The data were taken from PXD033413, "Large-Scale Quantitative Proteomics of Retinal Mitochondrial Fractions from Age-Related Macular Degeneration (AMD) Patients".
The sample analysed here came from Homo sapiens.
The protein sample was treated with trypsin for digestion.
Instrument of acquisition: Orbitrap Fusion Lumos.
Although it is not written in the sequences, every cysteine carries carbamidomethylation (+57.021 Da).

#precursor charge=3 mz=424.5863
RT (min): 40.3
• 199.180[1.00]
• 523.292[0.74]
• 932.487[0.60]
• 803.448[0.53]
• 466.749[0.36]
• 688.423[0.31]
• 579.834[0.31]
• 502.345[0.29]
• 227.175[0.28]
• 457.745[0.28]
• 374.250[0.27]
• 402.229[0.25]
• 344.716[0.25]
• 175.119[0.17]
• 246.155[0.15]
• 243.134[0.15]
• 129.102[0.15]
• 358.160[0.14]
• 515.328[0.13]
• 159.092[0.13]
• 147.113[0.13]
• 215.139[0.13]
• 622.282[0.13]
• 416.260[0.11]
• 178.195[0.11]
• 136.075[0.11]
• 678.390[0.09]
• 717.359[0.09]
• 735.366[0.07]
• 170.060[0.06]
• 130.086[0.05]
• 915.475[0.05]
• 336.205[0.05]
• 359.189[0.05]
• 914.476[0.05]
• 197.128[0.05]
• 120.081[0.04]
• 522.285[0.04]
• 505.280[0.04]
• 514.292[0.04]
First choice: ILIEDWKKAR (very high, 99%)
Molecular formula: C59H98N16O15; Monoisotopic mass: 1270.7398 Da; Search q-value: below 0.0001; Source protein: Glucosidase 2 subunit beta (PRKCSH, P14314); Taxon: Homo sapiens; Measured neutral mass: 1270.737 Da
Identified fragments:
| m/z | ion |
|---|---|
| 175.119 | y1 +R |
| 246.155 | y2 +A |
| 374.250 | y3 +K |
| 502.345 | y4 +K |
| 688.423 | y5 +W |
| 344.716 | y5^2+ |
| 803.448 | y6 +D |
| 402.229 | y6^2+ |
| 932.487 | y7 +E |
| 466.749 | y7^2+ |
| 523.292 | y8^2+ +I |
| 579.834 | y9^2+ +L |
| 227.175 | b2 +IL |
| 336.205 | y5-NH3^2+ |
| 914.476 | y7-H2O |
| 915.475 | y7-NH3 |
| 457.745 | y7-H2O^2+ |
| 514.292 | y8-H2O^2+ |
| 199.180 | a2 |
| 215.139 | internal IE-CO |
| 243.134 | internal IE |
| 358.160 | internal IED |
| 159.092 | imm(W) |